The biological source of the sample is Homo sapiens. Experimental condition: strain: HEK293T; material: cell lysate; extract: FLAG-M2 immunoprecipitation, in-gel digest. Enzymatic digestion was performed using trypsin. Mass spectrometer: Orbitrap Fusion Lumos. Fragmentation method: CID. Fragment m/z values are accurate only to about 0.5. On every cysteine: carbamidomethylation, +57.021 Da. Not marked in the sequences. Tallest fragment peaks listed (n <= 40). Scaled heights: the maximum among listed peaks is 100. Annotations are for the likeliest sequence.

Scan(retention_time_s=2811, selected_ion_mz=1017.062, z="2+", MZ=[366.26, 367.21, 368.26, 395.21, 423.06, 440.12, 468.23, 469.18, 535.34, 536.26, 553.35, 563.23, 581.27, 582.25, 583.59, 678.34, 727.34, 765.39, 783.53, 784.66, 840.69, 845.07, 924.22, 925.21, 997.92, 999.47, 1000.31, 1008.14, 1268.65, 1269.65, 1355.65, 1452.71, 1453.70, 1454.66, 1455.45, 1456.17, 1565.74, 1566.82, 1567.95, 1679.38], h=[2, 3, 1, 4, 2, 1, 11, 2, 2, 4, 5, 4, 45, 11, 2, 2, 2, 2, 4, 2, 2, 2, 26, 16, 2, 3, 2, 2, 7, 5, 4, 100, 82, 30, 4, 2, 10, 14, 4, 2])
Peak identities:
1268.65	y12
1355.65	y13 +S
1452.71	y14 +P
1565.74	y15 +L
783.53	y15^2
924.22	y18^2 +PAL
468.23	b5
581.27	b6 +L
678.34	b7 +P
765.39	b8 +S
563.23	b6-H2O
553.35	a6
1008.14	p-H2O^2
469.18	b5+i
582.25	b6+i
1269.65	y12+i
1453.70	y14+i
Match: GEPALLPSPEAEAIELAVVK 90%
Modifications: none
Monoisotopic mass: 2032.1092 Da
Matched intensity: 75%
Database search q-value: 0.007
Source protein: NMDA receptor synaptonuclear signaling and neuronal migration factor (NSMF, Q6X4W1)
Position in protein: 106-125
Taxon: Homo sapiens
Measured neutral mass: 2032.109 Da
Specificity: one end was not made by the enzyme
Stretches of unproven order: G1-E2, P3-L5, P9-K20